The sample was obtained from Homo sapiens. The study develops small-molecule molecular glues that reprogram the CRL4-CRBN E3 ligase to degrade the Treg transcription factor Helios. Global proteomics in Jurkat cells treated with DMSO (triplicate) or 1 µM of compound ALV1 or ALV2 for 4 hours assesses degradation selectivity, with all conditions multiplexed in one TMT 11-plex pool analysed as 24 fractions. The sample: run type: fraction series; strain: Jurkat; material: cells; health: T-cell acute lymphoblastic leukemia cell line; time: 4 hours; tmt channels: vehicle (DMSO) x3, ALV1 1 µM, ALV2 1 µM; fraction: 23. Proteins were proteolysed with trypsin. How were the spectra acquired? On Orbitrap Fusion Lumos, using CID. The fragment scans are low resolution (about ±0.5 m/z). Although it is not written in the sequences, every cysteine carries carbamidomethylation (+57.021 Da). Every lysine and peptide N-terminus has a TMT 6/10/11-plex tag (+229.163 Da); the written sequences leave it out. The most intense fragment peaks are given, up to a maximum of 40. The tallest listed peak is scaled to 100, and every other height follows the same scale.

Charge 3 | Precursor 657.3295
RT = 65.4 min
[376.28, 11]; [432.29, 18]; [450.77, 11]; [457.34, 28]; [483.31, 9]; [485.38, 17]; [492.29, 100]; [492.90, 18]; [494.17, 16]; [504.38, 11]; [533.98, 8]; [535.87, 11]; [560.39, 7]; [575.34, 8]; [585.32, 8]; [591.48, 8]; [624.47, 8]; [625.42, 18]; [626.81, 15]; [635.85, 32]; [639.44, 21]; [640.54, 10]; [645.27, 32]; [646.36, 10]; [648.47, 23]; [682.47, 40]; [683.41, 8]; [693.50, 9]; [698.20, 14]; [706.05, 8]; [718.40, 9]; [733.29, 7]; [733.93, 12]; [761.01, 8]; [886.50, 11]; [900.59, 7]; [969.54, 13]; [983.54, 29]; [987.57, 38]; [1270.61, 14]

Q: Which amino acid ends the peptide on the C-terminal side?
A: Arginine [R].

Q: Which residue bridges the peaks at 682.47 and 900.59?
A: The gap comes to 218.12. The residue that fits is tryptophan (W) with dioxidation, residue mass 218.07.

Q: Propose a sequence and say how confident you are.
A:
1. VQPQW(+31.99)SPPAGTQPCR: 0.90

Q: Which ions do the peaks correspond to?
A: y3 432.29, b5^2+ 450.77, b2 457.34, y9-H2O^2+ 483.31, y9^2+ 492.29, b7-H2O^2+ 533.98, y10^2+ 535.87, y4 560.39, b8^2+ 591.48, b9^2+ 626.81, y11-H2O^2+ 635.85, y11^2+ 645.27, b4 682.47, b4 isotope 683.41, b11^2+ 706.05, y6 718.40, b12-H2O^2+ 761.01, y8 886.50, b5 900.59, b6-H2O 969.54, y9 983.54, b6 987.57, y11-H2O 1270.61

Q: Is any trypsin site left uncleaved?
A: No missed cleavages.

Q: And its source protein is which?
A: Cysteine--tRNA ligase, cytoplasmic (CARS1, P49589), residues 14 to 28.